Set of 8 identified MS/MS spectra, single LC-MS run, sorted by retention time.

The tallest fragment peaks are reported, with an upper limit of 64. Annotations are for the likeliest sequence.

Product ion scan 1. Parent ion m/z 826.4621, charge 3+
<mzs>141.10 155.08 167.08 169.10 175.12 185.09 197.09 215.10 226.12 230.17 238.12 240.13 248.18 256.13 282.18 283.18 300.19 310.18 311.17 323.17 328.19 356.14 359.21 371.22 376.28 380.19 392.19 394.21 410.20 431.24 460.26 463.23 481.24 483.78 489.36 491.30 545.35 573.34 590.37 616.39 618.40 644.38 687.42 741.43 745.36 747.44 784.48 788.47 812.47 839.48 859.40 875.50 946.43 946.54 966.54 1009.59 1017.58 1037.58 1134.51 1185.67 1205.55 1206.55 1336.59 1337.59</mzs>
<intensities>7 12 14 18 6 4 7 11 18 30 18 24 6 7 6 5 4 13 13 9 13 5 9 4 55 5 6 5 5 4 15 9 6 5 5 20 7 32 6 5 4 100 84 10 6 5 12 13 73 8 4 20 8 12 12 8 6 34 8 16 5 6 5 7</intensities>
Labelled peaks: 376.28 is y1 +K[TMT6plex] | 491.30 is y2 +D | 590.37 is y3 +V | 687.42 is y4 +P | 788.47 is y5 +T | 875.50 is y6 +S | 946.54 is y7 +A | 1017.58 is y8 +A | 1185.67 is y10 +PA | 359.21 is b1 +[TMT6plex]-E | 460.26 is b2 +T | 573.34 is b3 +L | 644.38 is b4 +A | 741.43 is b5 +P | 812.47 is b6 +A | 966.54 is b8 +PG | 1037.58 is b9 +A | 545.35 is a3 | 616.39 is a4 | 784.48 is a6 | 1009.59 is a9 | 141.10 is internal AP-CO | 155.08 is internal PG | 167.08 is internal PS-H2O | 169.10 is internal AP | 185.09 is internal PS | 215.10 is internal VD | 226.12 is internal APG | 238.12 is internal APS-H2O | 240.13 is internal APA | 256.13 is internal APS | 282.18 is internal LAP | 311.17 is internal APAA | 323.17 is internal PAPG | 394.21 is internal PAPGA | 410.20 is internal PGAPS | 481.24 is internal PGAPSA | 230.17 is cleaved tag
Proposed peptides:
1. [TMT6plex]-ETLAPAPGAPSAPAAASTPVDK[TMT6plex], near certain, 99%
Explained intensity: 82%

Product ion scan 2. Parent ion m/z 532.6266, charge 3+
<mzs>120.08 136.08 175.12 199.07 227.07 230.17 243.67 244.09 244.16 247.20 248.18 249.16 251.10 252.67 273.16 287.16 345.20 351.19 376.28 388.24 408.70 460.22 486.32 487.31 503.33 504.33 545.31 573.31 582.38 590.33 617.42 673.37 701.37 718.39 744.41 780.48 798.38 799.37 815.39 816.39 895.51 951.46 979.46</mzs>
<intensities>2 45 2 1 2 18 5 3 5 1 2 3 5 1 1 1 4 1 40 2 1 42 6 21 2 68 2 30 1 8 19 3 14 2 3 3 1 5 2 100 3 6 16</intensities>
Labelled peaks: 376.28 is y1 +K[TMT6plex] | 504.33 is y2 +Q | 252.67 is y2^2 | 617.42 is y3 +I | 780.48 is y4 +Y | 895.51 is y5 +D | 345.20 is b1 +[TMT6plex]-D | 460.22 is b2 +D | 573.31 is b3 +L | 701.37 is b4 +Q | 816.39 is b5 +D | 979.46 is b6 +Y | 486.32 is y2-H2O | 487.31 is y2-NH3 | 244.16 is y2-NH3^2 | 798.38 is b5-H2O | 799.37 is b5-NH3 | 545.31 is a3 | 673.37 is a4 | 951.46 is a6 | 244.09 is internal QD | 136.08 is Imm-Y | 230.17 is cleaved tag
Proposed peptides:
1. [TMT6plex]-DDLQDYIQK[TMT6plex], near certain, 99%
Explained intensity: 90%

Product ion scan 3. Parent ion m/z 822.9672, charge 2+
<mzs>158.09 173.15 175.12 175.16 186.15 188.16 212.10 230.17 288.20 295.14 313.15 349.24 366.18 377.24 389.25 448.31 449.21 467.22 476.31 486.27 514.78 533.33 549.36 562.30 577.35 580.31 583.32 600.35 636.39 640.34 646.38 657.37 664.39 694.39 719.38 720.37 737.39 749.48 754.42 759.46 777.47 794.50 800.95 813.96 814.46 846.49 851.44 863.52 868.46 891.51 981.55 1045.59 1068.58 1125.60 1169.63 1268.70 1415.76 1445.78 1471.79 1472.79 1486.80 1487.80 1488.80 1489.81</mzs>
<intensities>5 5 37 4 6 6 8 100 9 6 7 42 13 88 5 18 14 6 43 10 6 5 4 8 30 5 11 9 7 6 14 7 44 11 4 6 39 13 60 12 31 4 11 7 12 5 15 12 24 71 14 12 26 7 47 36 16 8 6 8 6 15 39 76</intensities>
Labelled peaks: 175.12 is y1 +R | 288.20 is y2 +I | 389.25 is y3 +T | 600.35 is y5 +PN | 657.37 is y6 +G | 754.42 is y7 +P | 868.46 is y8 +N | 981.55 is y9 +L | 1068.58 is y10 +S | 1169.63 is y11 +T | 1268.70 is y12 +V | 377.24 is b1 +[TMT6plex]-F | 476.31 is b2 +V | 577.35 is b3 +T | 664.39 is b4 +S | 777.47 is b5 +L | 891.51 is b6 +N | 1045.59 is b8 +PG | 158.09 is y1-NH3 | 486.27 is y4-NH3 | 583.32 is y5-NH3 | 640.34 is y6-NH3 | 737.39 is y7-NH3 | 851.44 is y8-NH3 | 646.38 is b4-H2O | 759.46 is b5-H2O | 349.24 is a1 | 448.31 is a2 | 549.36 is a3 | 636.39 is a4 | 749.48 is a5 | 863.52 is a6 | 813.96 is p-H2O^2 | 814.46 is p-NH3^2 | 212.10 is internal NP | 295.14 is internal PNT-H2O | 313.15 is internal PNT | 366.18 is internal NPGP | 467.22 is internal PGPNT | 580.31 is internal PGPNTI | 230.17 is cleaved tag
Proposed peptides:
1. [TMT6plex]-FVTSLNPGPNTIR, near certain, 99%
Explained intensity: 78%

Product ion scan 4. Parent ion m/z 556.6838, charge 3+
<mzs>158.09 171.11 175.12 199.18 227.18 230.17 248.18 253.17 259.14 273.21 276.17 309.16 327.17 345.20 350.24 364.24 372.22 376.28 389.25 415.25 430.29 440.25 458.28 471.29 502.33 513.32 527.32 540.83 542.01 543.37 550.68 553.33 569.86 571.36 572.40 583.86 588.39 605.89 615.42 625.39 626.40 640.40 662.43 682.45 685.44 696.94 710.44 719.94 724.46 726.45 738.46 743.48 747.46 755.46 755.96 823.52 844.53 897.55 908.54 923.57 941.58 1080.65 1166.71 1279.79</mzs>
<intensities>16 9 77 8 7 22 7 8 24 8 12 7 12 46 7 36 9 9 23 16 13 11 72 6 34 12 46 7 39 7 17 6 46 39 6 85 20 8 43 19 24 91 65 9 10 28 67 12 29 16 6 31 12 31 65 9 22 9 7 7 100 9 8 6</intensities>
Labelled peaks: 175.12 is y1 +R | 276.17 is y2 +T | 389.25 is y3 +I | 502.33 is y4 +I | 615.42 is y5 +L | 743.48 is y6 +Q | 844.53 is y7 +T | 941.58 is y8 +P | 471.29 is y8^2 | 605.89 is y10^2 +LR | 662.43 is y11^2 +L | 345.20 is b1 +[TMT6plex]-D | 458.28 is b2 +L | 571.36 is b3 +L | 364.24 is b4^2 +R | 527.32 is b7^2 +PTQ | 1166.71 is b8 +L | 583.86 is b8^2 | 1279.79 is b9 +I | 640.40 is b9^2 | 696.94 is b10^2 +I | 747.46 is b11^2 +T | 158.09 is y1-NH3 | 259.14 is y2-NH3 | 372.22 is y3-NH3 | 726.45 is y6-NH3 | 923.57 is y8-H2O | 1080.65 is y9-NH3 | 540.83 is y9-NH3^2 | 710.44 is b4-NH3 | 908.54 is b6-NH3 | 738.46 is b11-H2O^2 | 430.29 is a2 | 543.37 is a3 | 550.68 is p-H2O^3 | 199.18 is internal LL-CO | 227.18 is internal LL | 309.16 is internal PTQ-H2O | 327.17 is internal PTQ | 440.25 is internal PTQL | 553.33 is internal PTQLI | 230.17 is cleaved tag
Proposed peptides:
1. [TMT6plex]-DLLRPTQLIITR, near certain, 99%
Explained intensity: 74%

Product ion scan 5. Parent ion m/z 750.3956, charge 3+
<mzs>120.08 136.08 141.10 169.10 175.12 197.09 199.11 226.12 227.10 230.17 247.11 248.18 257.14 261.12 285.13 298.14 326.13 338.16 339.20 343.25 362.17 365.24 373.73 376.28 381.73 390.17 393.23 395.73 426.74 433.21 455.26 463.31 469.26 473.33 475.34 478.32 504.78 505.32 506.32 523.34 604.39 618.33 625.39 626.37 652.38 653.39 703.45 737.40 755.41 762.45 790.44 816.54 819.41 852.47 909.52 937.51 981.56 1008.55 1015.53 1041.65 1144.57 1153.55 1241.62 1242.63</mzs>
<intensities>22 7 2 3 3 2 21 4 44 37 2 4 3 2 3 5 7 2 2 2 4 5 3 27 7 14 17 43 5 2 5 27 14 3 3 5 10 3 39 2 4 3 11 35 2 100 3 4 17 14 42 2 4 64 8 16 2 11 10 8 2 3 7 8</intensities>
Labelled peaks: 376.28 is y1 +K[TMT6plex] | 463.31 is y2 +S | 626.37 is y3 +Y | 755.41 is y4 +E | 852.47 is y5 +P | 426.74 is y5^2 | 1015.53 is y6 +Y | 1144.57 is y7 +E | 1241.62 is y8 +P | 393.23 is b1 +[TMT6plex]-Y | 506.32 is b2 +L | 653.39 is b3 +F | 790.44 is b4 +H | 395.73 is b4^2 | 937.51 is b5 +F | 469.26 is b5^2 | 1008.55 is b6 +A | 504.78 is b6^2 | 737.40 is y4-H2O | 365.24 is a1 | 478.32 is a2 | 625.39 is a3 | 762.45 is a4 | 909.52 is a5 | 141.10 is internal AP-CO | 169.10 is internal AP | 199.11 is internal PE-CO | 227.10 is internal PE | 257.14 is internal FH-CO | 261.12 is internal YP | 285.13 is internal FH | 298.14 is internal APE | 390.17 is internal PEY | 120.08 is Imm-F | 136.08 is Imm-Y | 230.17 is cleaved tag | 1242.63 is y8 13C
Proposed peptides:
1. [TMT6plex]-YLFHFAPEYPEYSK[TMT6plex], near certain, 99%
Explained intensity: 89%

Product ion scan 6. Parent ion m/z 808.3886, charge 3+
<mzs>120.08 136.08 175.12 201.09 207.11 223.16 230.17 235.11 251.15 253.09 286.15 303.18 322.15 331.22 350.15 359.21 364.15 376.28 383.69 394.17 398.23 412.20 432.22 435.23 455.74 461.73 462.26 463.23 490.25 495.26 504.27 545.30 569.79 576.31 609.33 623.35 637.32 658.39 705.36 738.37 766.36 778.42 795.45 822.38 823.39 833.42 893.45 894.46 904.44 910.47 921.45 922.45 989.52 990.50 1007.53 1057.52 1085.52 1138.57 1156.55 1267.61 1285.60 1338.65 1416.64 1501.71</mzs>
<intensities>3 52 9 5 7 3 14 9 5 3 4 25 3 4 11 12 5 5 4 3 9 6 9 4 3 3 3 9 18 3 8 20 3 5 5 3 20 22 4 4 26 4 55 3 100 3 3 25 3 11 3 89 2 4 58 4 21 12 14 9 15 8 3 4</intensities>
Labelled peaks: 175.12 is y1 +R | 303.18 is y2 +Q | 432.22 is y3 +E | 545.30 is y4 +I | 658.39 is y5 +L | 795.45 is y6 +H | 398.23 is y6^2 | 910.47 is y7 +D | 455.74 is y7^2 | 1007.53 is y8 +P | 504.27 is y8^2 | 1138.57 is y9 +M | 569.79 is y9^2 | 1267.61 is y10 +E | 1338.65 is y11 +A | 1501.71 is y12 +Y | 359.21 is b1 +[TMT6plex]-E | 490.25 is b2 +M | 637.32 is b3 +F | 766.36 is b4 +E | 823.39 is b5 +G | 922.45 is b6 +V | 1085.52 is b7 +Y | 1156.55 is b8 +A | 1285.60 is b9 +E | 1416.64 is b10 +M | 286.15 is y2-NH3 | 778.42 is y6-NH3 | 893.45 is y7-NH3 | 989.52 is y8-H2O | 990.50 is y8-NH3 | 495.26 is y8-H2O^2 | 904.44 is b6-H2O | 331.22 is a1 | 462.26 is a2 | 609.33 is a3 | 738.37 is a4 | 894.46 is a6 | 1057.52 is a7 | 201.09 is internal AE | 207.11 is internal YA-CO | 223.16 is internal HL-CO | 235.11 is internal YA | 251.15 is internal HL | 253.09 is internal DH | 350.15 is internal PDH | 364.15 is internal YAE | 463.23 is internal PDHL | 576.31 is internal PDHLI | 705.36 is internal PDHLIE | 120.08 is Imm-F | 136.08 is Imm-Y | 230.17 is cleaved tag
Proposed peptides:
1. [TMT6plex]-EMFEGVYAEMPDHLIEQR, near certain, 99%
Explained intensity: 95%

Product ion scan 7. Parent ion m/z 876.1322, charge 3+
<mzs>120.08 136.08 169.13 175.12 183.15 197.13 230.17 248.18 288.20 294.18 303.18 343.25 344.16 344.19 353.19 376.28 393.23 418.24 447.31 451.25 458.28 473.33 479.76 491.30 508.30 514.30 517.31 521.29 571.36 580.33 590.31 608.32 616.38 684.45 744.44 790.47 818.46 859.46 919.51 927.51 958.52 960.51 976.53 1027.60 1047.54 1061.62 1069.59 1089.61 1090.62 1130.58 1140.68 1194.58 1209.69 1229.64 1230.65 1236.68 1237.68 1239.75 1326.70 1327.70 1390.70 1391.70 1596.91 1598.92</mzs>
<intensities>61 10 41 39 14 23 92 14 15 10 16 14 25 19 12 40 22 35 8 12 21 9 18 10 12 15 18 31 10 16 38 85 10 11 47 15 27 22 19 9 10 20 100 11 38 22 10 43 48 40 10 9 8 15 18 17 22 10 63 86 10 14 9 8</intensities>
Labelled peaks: 175.12 is y1 +R | 418.24 is y4 +GSV | 517.31 is y5 +V | 616.38 is y6 +V | 744.44 is y7 +Q | 859.46 is y8 +D | 960.51 is y9 +T | 1047.54 is y10 +S | 1194.58 is y11 +M[Oxidation] | 1390.70 is y13 +PV | 393.23 is b1 +[TMT6plex]-Y | 521.29 is b2 +Q | 608.32 is b3 +S | 818.46 is b5 +PI | 919.51 is b6 +T | 976.53 is b7 +G | 1089.61 is b8 +L | 1236.68 is b9 +F | 1130.58 is y11-CH4SO | 1229.64 is y12-CH4SO | 1326.70 is y13-CH4SO | 590.31 is b3-H2O | 958.52 is b7-H2O | 580.33 is a3 | 790.47 is a5 | 1061.62 is a8 | 169.13 is internal PV-CO | 197.13 is internal PV | 344.16 is internal PVM[Oxidation] | 120.08 is Imm-F | 136.08 is Imm-Y | 230.17 is cleaved tag | 1090.62 is b8 13C | 1230.65 is y12-CH4SO 13C | 1237.68 is b9 13C | 1327.70 is y13-CH4SO 13C | 1391.70 is y13 13C
Proposed peptides:
1. [TMT6plex]-YQSPITGLFPVM[Oxidation]STDQVVGSVR, near certain, 99%
Explained intensity: 78%

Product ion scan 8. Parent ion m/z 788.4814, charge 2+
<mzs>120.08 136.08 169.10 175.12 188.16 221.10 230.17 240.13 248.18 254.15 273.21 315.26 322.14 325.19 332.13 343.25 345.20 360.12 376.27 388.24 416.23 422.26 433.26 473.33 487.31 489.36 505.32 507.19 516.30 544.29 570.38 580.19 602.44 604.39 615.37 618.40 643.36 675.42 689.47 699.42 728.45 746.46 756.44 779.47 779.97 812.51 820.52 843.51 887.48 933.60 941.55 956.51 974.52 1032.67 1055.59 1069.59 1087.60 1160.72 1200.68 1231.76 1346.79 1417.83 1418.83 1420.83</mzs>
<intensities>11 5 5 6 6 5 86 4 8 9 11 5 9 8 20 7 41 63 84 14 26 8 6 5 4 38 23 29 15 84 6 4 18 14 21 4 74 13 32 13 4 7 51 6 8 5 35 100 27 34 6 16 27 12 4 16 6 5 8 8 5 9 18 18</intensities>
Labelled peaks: 376.27 is y1 +K[TMT6plex] | 489.36 is y2 +L | 602.44 is y3 +I | 689.47 is y4 +S | 820.52 is y5 +M | 933.60 is y6 +I | 1032.67 is y7 +V | 1160.72 is y8 +Q | 1231.76 is y9 +A | 345.20 is b1 +[TMT6plex]-D | 416.23 is b2 +A | 544.29 is b3 +Q | 643.36 is b4 +V | 756.44 is b5 +I | 887.48 is b6 +M | 974.52 is b7 +S | 1087.60 is b8 +I | 1200.68 is b9 +L | 956.51 is b7-H2O | 1069.59 is b8-H2O | 388.24 is a2 | 516.30 is a3 | 615.37 is a4 | 728.45 is a5 | 779.47 is p-H2O^2 | 779.97 is p-NH3^2 | 230.17 is cleaved tag
Proposed peptides:
1. [TMT6plex]-DAQVIMSILK[TMT6plex], near certain, 99%
Explained intensity: 62%

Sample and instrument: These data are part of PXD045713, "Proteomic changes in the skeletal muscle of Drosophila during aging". Organism(s): Drosophila melanogaster. Cleavage enzyme: trypsin. The peptide ions were fragmented by HCD; the mass spectrometer was Orbitrap Fusion.